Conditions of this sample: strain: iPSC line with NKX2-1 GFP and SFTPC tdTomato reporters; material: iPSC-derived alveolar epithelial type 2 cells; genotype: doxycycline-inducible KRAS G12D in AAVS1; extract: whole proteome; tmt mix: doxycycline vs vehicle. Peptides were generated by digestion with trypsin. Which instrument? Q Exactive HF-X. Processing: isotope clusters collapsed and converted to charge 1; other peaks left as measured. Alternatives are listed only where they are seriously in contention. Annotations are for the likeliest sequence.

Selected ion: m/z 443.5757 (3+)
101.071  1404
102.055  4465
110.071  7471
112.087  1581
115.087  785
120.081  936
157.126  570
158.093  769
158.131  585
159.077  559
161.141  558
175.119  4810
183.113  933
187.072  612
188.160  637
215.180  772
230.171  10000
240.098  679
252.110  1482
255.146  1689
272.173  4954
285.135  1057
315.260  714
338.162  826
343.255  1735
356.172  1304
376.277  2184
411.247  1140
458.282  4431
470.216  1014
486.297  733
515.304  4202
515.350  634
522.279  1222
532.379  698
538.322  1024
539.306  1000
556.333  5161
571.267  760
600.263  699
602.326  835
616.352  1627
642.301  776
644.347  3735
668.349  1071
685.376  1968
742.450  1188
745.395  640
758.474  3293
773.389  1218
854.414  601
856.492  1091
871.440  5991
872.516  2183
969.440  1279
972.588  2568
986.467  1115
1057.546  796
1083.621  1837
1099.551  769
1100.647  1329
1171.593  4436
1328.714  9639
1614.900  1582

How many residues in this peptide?
Residues: 9.

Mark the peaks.
| m/z | ion |
|---|---|
| 175.119 | y(1) +R |
| 272.173 | y(2) +P |
| 556.333 | y(4) +QR |
| 685.376 | y(5) +E |
| 871.440 | y(7) +GE |
| 986.467 | y(8) +D |
| 343.255 | b(1) +[TMT6plex]-L |
| 458.282 | b(2) +D |
| 515.304 | b(3) +G |
| 644.347 | b(4) +E |
| 773.389 | b(5) +E |
| 1057.546 | b(7) +QR |
| 158.093 | y(1)-NH3 |
| 255.146 | y(2)-NH3 |
| 411.247 | y(3)-NH3 |
| 538.322 | y(4)-H2O |
| 539.306 | y(4)-NH3 |
| 668.349 | y(5)-NH3 |
| 854.414 | y(7)-NH3 |
| 969.440 | y(8)-NH3 |
| 315.260 | a(1) |
| 616.352 | a(4) |
| 745.395 | a(5) |
| 1328.714 | prec |
| 101.071 | imm(Q) |
| 102.055 | imm(E) |
| 112.087 | imm(R-NH3) |
| 230.171 | whole tag |

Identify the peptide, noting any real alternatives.
[TMT6plex]-LDGEEQRPR
P(correct): 0.99

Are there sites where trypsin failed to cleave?
No.